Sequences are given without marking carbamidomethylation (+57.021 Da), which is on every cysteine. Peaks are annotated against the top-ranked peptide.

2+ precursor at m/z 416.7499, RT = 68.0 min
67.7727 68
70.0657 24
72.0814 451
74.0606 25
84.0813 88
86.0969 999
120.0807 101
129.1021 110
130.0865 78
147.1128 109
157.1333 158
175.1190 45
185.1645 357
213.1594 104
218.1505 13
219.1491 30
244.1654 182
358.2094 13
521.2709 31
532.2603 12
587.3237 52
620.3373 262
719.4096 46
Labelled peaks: 147.1128 [y1], 244.1654 [y2], 358.2094 [y3], 521.2709 [y4], 620.3373 [y5], 719.4096 [y6], 213.1594 [b2], 129.1021 [y1-H2O], 130.0865 [y1-NH3], 185.1645 [a2], 70.0657 [imm(P)], 72.0814 [imm(V)], 84.0813 [imm(K-NH3)], 86.0969 [imm(L/I)]
Likeliest peptide: IVVYNPK
Match confidence: confident, 99%
Modifications: none
Molecular formula: C40H65N9O10
Calculated monoisotopic mass: 831.4854 Da
Precursor error: -0.2 ppm
Explained intensity: 85%
Cleavages seen: 6 of 6
Protein: Iron ABC transporter, periplasmic iron-binding protein (PP_4881, Q88DE5)
Observed mass: 831.485 Da
Stretches of unproven order: none

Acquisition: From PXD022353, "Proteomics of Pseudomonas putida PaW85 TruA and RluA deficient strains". Origin (species): Pseudomonas putida KT2440. Sample details: strain: PaW85 (KT2440 isogenic); material: whole cells; genotype: truA deletion; medium: M9 glucose + casamino acids; time: mid-log phase. The protease here was trypsin. The data come from LTQ Orbitrap XL.